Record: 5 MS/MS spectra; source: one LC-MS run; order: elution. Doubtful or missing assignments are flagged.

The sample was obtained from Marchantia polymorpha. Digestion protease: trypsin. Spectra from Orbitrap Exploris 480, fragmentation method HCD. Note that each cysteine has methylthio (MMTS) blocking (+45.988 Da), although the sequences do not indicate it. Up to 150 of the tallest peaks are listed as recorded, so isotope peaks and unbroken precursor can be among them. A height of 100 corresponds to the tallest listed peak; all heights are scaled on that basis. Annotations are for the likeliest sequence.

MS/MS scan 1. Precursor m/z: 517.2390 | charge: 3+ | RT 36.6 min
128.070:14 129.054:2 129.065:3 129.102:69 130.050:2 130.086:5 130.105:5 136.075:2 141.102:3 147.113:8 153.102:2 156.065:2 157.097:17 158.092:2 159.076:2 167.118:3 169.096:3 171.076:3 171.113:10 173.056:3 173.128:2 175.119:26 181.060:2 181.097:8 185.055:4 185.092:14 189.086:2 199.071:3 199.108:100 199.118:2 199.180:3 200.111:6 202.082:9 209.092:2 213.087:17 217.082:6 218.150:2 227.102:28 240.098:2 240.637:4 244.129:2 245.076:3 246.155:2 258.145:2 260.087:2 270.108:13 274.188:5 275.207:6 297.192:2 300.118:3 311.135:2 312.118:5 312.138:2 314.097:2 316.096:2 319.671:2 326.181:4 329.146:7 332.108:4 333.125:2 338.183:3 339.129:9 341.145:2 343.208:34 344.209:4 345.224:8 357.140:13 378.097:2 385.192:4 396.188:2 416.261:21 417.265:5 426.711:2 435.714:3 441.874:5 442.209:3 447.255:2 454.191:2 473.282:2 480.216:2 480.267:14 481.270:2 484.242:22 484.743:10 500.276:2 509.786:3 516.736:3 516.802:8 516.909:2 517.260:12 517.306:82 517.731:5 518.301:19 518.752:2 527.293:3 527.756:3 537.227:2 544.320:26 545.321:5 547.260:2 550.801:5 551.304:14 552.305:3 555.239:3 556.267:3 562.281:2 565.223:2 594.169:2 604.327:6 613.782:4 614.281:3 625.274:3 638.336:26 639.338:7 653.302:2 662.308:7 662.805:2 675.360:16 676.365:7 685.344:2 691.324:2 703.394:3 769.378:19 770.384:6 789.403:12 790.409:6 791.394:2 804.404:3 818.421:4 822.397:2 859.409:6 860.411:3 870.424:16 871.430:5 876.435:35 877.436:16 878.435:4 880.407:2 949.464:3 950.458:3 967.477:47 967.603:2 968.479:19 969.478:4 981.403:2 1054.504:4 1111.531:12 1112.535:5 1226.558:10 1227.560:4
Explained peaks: 175.12 = y1 +R | 246.16 = y2 +A | 343.21 = y3 +P | 480.27 = y4 +H | 240.64 = y4(2+) | 551.30 = y5 +A | 638.34 = y6 +S | 319.67 = y6(2+) | 769.38 = y7 +M | 385.19 = y7(2+) | 870.42 = y8 +T | 435.71 = y8(2+) | 967.48 = y9 +P | 484.24 = y9(2+) | 1054.50 = y10 +S | 527.76 = y10(2+) | 1111.53 = y11 +G | 556.27 = y11(2+) | 1226.56 = y12 +D | 613.78 = y12(2+) | 662.31 = y13(2+) +P | 441.87 = y13(3+) | 156.07 = b1 +[Delta:H(2)C(2)]-E | 227.10 = b2 +A | 158.09 = y1-NH3 | 326.18 = y3-NH3 | 426.71 = y8-H2O(2+) | 949.46 = y9-H2O | 950.46 = y9-NH3 | 547.26 = y11-H2O(2+) | 653.30 = y13-H2O(2+) | 209.09 = b2-H2O | 565.22 = b6-H2O | 981.40 = b10-H2O | 128.07 = a1 | 199.11 = a2 | 141.10 = AP-CO internal | 157.10 = SP-CO internal | 159.08 = SA internal | 169.10 = AP internal | 173.06 = DG internal | 185.09 = SP internal | 213.09 = PD internal | 260.09 = DGS internal | 270.11 = PDG internal | 341.15 = APDG internal | 357.14 = PDGS internal | 454.19 = PDGSP internal | 555.24 = PDGSPT internal | 625.27 = PTMSAH internal | 200.11 = a2 M+1 | 344.21 = y3 M+1 | 442.21 = y13(3+) M+1 | 481.27 = y4 M+1 | 484.74 = y9(2+) M+1 | 552.31 = y5 M+1 | 614.28 = y12(2+) M+1 | 639.34 = y6 M+1 | 662.81 = y13(2+) M+1 | 770.38 = y7 M+1 | 871.43 = y8 M+1 | 968.48 = y9 M+1 | 969.48 = y9 M+2 | 1112.54 = y11 M+1 | 1227.56 = y12 M+1
Hits:
1) [Delta:H(2)C(2)]-EAPDGSPTMSAHPAR | high
Precursor error: -2.5 ppm | Cleavages seen: 14 of 14 | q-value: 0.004 | From protein: Nucleolar protein 10 (MARPO_0081s0079, A0A2R6WKJ1) | Organism: Marchantia polymorpha

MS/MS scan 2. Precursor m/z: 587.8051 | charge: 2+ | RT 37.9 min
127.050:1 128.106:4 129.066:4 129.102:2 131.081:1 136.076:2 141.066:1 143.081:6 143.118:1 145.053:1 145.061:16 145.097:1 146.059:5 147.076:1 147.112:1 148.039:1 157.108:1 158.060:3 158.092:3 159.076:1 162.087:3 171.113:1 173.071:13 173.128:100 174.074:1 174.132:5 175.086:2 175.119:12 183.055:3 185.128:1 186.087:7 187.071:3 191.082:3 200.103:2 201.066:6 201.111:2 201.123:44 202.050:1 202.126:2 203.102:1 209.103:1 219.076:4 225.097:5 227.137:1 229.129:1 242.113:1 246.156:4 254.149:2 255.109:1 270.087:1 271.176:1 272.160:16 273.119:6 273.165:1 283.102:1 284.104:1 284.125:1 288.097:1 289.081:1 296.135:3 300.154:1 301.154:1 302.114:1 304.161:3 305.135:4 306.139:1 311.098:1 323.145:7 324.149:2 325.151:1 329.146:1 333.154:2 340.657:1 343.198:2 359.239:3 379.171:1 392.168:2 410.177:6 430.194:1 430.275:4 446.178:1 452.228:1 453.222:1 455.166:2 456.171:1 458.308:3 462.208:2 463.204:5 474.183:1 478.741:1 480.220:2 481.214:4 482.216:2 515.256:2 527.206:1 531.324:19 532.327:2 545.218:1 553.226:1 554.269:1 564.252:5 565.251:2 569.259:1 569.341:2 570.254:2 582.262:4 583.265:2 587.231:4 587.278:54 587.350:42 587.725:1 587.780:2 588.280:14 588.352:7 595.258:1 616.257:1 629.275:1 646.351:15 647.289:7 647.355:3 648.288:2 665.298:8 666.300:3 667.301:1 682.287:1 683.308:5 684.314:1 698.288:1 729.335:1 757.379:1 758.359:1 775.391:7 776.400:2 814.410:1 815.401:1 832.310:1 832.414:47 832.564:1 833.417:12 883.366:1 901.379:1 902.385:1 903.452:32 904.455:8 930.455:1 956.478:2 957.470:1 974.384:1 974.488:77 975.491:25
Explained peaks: 175.12 = y1 +R | 246.16 = y2 +A | 359.24 = y3 +I | 430.28 = y4 +A | 531.32 = y5 +T | 646.35 = y6 +D | 775.39 = y7 +E | 832.41 = y8 +G | 903.45 = y9 +A | 452.23 = y9(2+) | 974.49 = y10 +A | 201.12 = b2 +TV | 272.16 = b3 +A | 343.20 = b4 +A | 157.11 = y1-H2O | 158.09 = y1-NH3 | 229.13 = y2-NH3 | 757.38 = y7-H2O | 758.36 = y7-NH3 | 814.41 = y8-H2O | 956.48 = y10-H2O | 478.74 = y10-H2O(2+) | 254.15 = b3-H2O | 173.13 = a2 | 129.07 = AG internal | 143.08 = AA internal | 143.12 = VA-CO internal | 159.08 = GE-CO internal | 171.11 = VA internal | 185.13 = AI internal | 187.07 = GE internal | 200.10 = AAG internal | 329.15 = AAGE internal | 174.13 = a2 M+1 | 202.13 = b2 M+1 | 273.17 = b3 M+1 | 532.33 = y5 M+1 | 647.36 = y6 M+1 | 776.40 = y7 M+1 | 833.42 = y8 M+1 | 904.46 = y9 M+1 | 975.49 = y10 M+1
Hits:
1) TVAAGEDTAIAR | very high
Chemical formula: C48H83N15O19 | Precursor error: -2.8 ppm | Cleavages seen: 10 of 11 | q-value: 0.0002

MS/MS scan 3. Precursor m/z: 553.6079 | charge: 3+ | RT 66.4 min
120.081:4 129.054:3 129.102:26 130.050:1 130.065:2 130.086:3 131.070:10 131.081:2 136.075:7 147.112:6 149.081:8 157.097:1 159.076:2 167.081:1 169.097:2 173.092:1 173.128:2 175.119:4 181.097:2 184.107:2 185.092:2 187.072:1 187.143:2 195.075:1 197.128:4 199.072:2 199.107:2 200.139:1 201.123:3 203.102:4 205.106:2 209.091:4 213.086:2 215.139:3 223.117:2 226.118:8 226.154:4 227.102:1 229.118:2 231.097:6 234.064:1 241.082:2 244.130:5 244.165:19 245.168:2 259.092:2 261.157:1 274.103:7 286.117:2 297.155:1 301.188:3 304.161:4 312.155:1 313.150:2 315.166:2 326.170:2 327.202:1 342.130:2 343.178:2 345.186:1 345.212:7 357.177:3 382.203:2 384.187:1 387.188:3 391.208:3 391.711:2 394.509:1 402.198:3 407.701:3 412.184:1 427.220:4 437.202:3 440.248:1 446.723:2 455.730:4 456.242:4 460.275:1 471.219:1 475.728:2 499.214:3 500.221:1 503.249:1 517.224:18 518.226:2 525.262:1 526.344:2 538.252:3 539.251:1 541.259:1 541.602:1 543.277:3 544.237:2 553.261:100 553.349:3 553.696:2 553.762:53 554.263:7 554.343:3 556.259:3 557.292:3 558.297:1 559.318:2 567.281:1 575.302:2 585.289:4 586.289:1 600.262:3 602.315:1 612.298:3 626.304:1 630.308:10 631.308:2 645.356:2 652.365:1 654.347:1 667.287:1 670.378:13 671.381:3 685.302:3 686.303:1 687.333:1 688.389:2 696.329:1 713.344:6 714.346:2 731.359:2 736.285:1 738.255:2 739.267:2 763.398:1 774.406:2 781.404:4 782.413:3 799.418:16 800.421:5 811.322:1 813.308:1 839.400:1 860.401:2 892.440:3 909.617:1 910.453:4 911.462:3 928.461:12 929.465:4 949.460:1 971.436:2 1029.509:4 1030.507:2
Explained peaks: no ion series assigned
Hits: no peptide assigned

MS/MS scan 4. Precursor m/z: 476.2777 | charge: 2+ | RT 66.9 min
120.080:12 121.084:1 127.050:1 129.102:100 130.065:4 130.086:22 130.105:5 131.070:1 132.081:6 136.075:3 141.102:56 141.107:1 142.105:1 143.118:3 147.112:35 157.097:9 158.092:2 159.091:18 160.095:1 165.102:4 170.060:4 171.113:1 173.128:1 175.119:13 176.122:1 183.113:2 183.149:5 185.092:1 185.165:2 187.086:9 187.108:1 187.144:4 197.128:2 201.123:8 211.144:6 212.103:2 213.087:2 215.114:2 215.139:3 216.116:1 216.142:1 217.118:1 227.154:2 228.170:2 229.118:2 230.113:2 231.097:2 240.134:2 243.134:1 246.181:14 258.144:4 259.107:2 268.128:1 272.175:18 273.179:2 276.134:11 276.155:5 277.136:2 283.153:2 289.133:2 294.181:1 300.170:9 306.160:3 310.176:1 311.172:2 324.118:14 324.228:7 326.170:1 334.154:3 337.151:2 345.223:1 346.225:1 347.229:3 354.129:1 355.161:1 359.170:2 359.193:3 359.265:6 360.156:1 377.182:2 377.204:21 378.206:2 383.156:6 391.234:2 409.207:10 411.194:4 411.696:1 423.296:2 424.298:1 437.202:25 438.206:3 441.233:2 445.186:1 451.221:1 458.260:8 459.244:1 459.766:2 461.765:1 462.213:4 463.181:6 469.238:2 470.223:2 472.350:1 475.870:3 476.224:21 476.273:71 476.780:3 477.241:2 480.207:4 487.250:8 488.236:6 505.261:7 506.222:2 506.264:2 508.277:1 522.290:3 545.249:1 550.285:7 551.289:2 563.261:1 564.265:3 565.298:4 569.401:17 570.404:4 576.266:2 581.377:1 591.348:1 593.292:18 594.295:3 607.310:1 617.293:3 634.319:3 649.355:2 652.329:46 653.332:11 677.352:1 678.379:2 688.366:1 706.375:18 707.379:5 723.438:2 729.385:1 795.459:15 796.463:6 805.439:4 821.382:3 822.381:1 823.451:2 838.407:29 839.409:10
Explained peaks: 147.11 = y1 +K | 246.18 = y2 +V | 359.27 = y3 +L | 472.35 = y4 +L | 569.40 = y5 +P | 795.46 = y7 +E[Dehydrated]D | 157.10 = b2 +GV | 268.13 = b3 +E[Dehydrated] | 383.16 = b4 +D | 480.21 = b5 +P | 593.29 = b6 +L | 706.38 = b7 +L | 805.44 = b8 +V | 130.09 = y1-NH3 | 228.17 = y2-H2O | 688.37 = b7-H2O | 129.10 = a2 | 240.13 = a3 | 355.16 = a4 | 565.30 = a6 | 678.38 = a7 | 324.12 = E[Dehydrated]DP internal | 324.23 = PLL internal | 326.17 = DPL internal | 423.30 = PLLV internal | 437.20 = E[Dehydrated]DPL internal | 130.11 = a2 M+1 | 424.30 = PLLV internal M+1 | 438.21 = E[Dehydrated]DPL internal M+1 | 570.40 = y5 M+1 | 594.30 = b6 M+1 | 707.38 = b7 M+1 | 796.46 = y7 M+1
Hits:
1) GVE[Dehydrated]DPLLVK | low
2) GVED[Dehydrated]PLLVK | very low
From protein: Uncharacterized protein (AXG93_773s1860, A0A176WCI0) | Organism: Marchantia polymorpha

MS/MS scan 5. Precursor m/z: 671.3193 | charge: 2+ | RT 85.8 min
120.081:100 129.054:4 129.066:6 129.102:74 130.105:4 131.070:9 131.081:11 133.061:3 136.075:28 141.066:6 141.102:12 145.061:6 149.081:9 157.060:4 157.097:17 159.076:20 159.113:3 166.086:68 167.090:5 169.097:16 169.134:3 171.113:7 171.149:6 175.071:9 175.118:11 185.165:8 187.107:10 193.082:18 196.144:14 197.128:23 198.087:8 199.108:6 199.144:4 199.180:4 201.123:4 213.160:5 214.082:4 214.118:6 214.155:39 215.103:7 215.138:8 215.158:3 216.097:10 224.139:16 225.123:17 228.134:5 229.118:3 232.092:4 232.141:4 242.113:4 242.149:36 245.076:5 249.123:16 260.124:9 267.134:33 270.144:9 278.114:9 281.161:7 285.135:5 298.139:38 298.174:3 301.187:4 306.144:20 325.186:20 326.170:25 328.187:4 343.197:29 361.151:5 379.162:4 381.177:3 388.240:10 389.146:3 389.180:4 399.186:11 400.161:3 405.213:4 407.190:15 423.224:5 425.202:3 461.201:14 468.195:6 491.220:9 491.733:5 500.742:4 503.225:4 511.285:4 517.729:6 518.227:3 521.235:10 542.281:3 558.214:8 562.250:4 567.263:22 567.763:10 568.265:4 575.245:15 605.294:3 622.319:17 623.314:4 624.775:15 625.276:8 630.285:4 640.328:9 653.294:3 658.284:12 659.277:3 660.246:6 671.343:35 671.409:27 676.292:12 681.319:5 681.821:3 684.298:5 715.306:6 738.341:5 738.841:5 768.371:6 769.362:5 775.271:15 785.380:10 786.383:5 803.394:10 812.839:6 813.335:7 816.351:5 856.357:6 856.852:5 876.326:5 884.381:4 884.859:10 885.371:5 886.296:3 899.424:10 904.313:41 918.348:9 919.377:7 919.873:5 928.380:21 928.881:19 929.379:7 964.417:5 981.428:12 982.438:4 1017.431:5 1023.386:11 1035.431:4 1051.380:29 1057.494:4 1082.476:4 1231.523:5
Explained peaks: 166.09 = y1 +F | 267.13 = y2 +T | 425.20 = y4 +TG | 242.15 = b2 +QL | 343.20 = b3 +T | 511.29 = b5 +PA | 640.33 = b6 +E | 803.39 = b7 +Y | 249.12 = y2-H2O | 306.14 = y3-H2O | 407.19 = y4-H2O | 521.24 = y5-H2O | 684.30 = y6-H2O | 813.34 = y7-H2O | 884.38 = y8-H2O | 981.43 = y9-H2O | 1082.48 = y10-H2O | 224.14 = b2-H2O | 225.12 = b2-NH3 | 325.19 = b3-H2O | 326.17 = b3-NH3 | 423.22 = b4-NH3 | 622.32 = b6-H2O | 785.38 = b7-H2O | 899.42 = b8-H2O | 1057.49 = b10-H2O | 214.16 = a2 | 131.08 = TG-CO internal | 141.07 = TG-H2O internal | 141.10 = PA-CO internal | 159.08 = TG internal | 169.10 = PA internal | 171.11 = TP-CO internal | 197.13 = LT-H2O internal | 198.09 = NT-H2O internal | 199.11 = TP internal | 215.14 = LT internal | 216.10 = NT internal | 242.11 = TGT-H2O internal | 260.12 = TGT internal | 270.14 = TPA internal | 278.11 = YN internal | 298.14 = PAE internal | 361.15 = YNT-H2O internal | 379.16 = YNT internal | 399.19 = TPAE internal | 461.20 = PAEY internal | 575.25 = PAEYN internal | 676.29 = PAEYNT internal | 120.08 = imm F | 136.08 = imm Y | 167.09 = y1 M+1 | 215.16 = a2 M+1 | 786.38 = b7-H2O M+1 | 982.44 = y9-H2O M+1
Hits:
1) QLTPAEYNTGTF | very high
Chemical formula: C60H88N14O21 | Precursor error: -0.6 ppm | Cleavages seen: 8 of 11 | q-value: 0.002